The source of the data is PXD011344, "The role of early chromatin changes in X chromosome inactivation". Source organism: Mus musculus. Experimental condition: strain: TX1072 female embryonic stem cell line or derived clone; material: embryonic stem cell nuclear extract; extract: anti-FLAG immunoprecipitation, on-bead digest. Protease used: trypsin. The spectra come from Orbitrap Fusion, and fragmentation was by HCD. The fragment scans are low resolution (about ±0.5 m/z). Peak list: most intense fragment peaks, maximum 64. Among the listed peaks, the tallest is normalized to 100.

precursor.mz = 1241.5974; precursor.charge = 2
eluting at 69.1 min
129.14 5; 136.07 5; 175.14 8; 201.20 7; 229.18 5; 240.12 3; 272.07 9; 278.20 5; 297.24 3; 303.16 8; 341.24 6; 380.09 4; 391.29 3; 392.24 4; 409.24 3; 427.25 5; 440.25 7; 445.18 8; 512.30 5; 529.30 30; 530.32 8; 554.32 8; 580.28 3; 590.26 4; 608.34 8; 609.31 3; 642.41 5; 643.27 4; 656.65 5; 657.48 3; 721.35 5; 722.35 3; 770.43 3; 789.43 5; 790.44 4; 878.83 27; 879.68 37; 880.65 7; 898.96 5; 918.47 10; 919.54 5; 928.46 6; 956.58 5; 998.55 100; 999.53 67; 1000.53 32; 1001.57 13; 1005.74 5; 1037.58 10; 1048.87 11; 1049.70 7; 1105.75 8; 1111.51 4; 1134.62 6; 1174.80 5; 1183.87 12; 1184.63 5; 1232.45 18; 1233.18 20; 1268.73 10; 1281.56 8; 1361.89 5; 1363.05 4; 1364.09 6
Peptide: DGVISVNKDSGQFTDEFLPEQR picked at isotope +1 - 85%
Molecular formula: C107H165N29O39
Monoisotopic mass: 2480.1819 Da
Explained intensity: 49%
Precursor neutral mass: 2481.180 Da (M+1 peak)
Residues the ladder does not order: G2-V3, S5-N7, K8-D9, S10-Q12, T14-D15, P19-E20
Explained peaks:
175.14 y1
272.07 b3
303.16 y2
512.30 y4-NH3
529.30 y4
530.32 y4 isotope
554.32 b6-NH3
642.41 y5
789.43 y6
898.96 y15++
918.47 y7
919.54 y7 isotope
928.46 b9
998.55 b10-NH3
999.53 b10-NH3 isotope
1048.87 y18++
1105.75 y19++
1134.62 y9
1183.87 y21++
1281.56 y10